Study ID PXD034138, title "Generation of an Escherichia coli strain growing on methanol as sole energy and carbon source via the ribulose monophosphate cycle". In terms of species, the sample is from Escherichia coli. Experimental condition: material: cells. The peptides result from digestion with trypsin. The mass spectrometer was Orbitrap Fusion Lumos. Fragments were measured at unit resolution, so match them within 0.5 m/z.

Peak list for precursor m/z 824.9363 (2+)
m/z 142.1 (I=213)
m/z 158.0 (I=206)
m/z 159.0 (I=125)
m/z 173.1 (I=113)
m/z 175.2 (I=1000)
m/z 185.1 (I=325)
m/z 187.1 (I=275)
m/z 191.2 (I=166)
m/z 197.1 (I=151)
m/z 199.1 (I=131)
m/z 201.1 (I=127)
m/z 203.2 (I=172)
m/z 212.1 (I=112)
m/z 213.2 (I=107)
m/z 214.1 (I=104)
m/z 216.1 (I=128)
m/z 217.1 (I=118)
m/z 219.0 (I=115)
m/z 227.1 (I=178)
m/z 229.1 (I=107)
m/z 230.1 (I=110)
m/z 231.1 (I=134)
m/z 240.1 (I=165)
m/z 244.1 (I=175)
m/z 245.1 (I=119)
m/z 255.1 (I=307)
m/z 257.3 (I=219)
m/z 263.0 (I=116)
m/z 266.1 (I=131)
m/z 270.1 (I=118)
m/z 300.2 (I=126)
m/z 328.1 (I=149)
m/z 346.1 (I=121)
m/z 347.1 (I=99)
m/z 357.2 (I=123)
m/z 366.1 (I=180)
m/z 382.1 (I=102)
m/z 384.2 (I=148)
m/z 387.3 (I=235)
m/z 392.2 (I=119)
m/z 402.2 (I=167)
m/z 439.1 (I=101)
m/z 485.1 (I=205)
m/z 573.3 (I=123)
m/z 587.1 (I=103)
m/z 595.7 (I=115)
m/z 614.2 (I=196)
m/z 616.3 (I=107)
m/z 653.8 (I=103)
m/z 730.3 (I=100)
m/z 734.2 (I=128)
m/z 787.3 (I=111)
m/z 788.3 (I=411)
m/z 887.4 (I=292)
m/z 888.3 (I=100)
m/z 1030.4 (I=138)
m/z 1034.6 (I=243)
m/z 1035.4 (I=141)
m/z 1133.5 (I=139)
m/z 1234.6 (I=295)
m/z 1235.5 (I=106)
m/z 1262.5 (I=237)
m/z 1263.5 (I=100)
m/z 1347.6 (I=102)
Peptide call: LTEDRFVSQGELVR, 99%
Modified residues: none; Formula: C71H117N21O24; Share of listed intensity explained: 35%; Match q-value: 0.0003; From protein: HTH-type transcriptional repressor AllR (allR, P0ACN6); Protein positions: 242-255; Order not fixed by the main ion series: L1-R5, S8-Q9, L12-V13
Interpreted peaks:
175.2,y1
187.1,a2
197.1,b2-H2O
387.3,y3
573.3,y5
788.3,y7
887.4,y8
888.3,y8 13C
1034.6,y9
1035.4,y9 13C
1133.5,b10
1234.6,a11
1262.5,b11
1263.5,b11 13C
1347.6,a12